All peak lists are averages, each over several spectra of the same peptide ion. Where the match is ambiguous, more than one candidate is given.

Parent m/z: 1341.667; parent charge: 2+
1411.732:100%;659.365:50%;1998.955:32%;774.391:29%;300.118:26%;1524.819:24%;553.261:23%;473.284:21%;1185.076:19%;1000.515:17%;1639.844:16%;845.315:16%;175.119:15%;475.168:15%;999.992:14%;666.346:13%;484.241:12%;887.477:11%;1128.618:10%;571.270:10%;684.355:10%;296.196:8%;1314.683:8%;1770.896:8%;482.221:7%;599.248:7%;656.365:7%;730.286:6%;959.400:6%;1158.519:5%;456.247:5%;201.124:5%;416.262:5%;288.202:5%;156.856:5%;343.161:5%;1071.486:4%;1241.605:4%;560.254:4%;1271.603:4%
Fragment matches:
* 175.119 = y1 +R
* 288.202 = y2 +L
* 416.262 = y4 +GA
* 473.284 = y5 +G
* 659.365 = y6 +W
* 774.391 = y7 +D
* 887.477 = y8 +I
* 1128.618 = y10 +QL
* 1314.683 = y12 +GE
* 1411.732 = y13 +P
* 1524.819 = y14 +L
* 1639.844 = y15 +D
* 1770.896 = y16 +M
* 999.992 = y18^2+ +PM
* 1185.076 = y22^2+
* 1241.605 = y23^2+ +L
* 201.124 = b2 +IS
* 684.355 = b7
* 1158.519 = b11
* 1271.603 = b12 +L
* 296.196 = b3-H2O
* 666.346 = b7-H2O
* 656.365 = a7
* 300.118 = internal-PSD
* 475.168 = internal-PMMD
* 599.248 = internal-PSDAPM
Ranking:
#1 ISLPSDAPMMDLPGEQLIDWGGALR (confidence 99%)
Modified residues: none | Chemical formula: C118H188N30O37S2 | Monoisotopic mass: 2681.3193 Da | Intensity explained: 74% | Bond coverage: 16 of 24 | Residues the ladder does not order: I1-S2, P4-A7, P8-M9, G14-E15, Q16-L17, G22-A23

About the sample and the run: The analysed material came from Escherichia coli. Fragmentation mode: HCD.